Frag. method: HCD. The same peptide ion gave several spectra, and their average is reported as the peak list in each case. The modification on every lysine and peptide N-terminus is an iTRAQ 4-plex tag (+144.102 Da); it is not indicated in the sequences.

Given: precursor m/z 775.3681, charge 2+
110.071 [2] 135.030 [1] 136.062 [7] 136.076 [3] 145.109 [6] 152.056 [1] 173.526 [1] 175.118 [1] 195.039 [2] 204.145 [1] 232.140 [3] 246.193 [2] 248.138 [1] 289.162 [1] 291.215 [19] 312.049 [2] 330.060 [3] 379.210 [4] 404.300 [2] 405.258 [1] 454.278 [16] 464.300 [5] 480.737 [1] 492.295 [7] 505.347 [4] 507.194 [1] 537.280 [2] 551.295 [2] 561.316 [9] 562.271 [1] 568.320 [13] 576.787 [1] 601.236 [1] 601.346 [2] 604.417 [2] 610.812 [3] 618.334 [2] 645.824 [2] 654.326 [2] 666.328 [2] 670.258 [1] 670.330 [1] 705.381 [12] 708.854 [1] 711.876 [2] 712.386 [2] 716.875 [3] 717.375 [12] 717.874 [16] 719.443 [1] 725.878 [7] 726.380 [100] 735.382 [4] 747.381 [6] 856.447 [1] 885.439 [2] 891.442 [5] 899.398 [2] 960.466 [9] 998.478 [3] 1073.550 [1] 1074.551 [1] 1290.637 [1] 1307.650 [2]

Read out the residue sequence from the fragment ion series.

The neutral mass calculated from the precursor m/z 775.3681 and charge 2+ is 1548.722 Da.

y series, read from the C-terminus, beginning at water plus a proton (19.018):
y1 291.215: +272.197 = K(+144.10)
y2 454.278: +163.063 = Y
y3 568.320: +114.042 = N
y4 705.381: +137.061 = H
y? 891.442: +186.061 = perhaps W, or A + D, or E + G (order unknown)
Interval from the last y ion to the full peptide (MH+): 658.29 = unidentified residues

b ions, from the N-terminus, starting at a proton (1.007):
b1 232.140: +231.133 = S with the terminal +144.10
b2 379.210: +147.070 = F
b3 492.295: +113.085 = L/I

Across the two ladders, b 492.295 to the complement of y 891.442: 167.00 = S(+79.97)

From these steps alone: SFLS[+79.9663][186.061 Da]HNYK. Leu and Ile weigh the same, so both are written L.

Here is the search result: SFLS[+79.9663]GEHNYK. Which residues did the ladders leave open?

GE weighs 186.064, for the gap of 186.061.
The peptide's calculated mass is 1548.722 Da.

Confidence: almost certain
Interpreted peaks: 110.071 imm. H | 136.076 imm. Y | 145.109 cleaved tag | 204.145 a1 | 232.140 b1 | 291.215 y1 | 379.210 b2 | 454.278 y2 | 464.300 a3 | 480.737 y7-98^2 | 492.295 b3 | 537.280 y8-98^2 | 551.295 y3-17 | 561.316 b4-98 | 568.320 y3 | 610.812 y9-98^2 | 618.334 b5-98 | 705.381 y4 | 726.380 p-98^2 | 747.381 b6-98 | 891.442 y6 | 960.466 y7-98 | 998.478 b8-98 | 1073.550 y8-98 | 1074.551 y8-98 isotope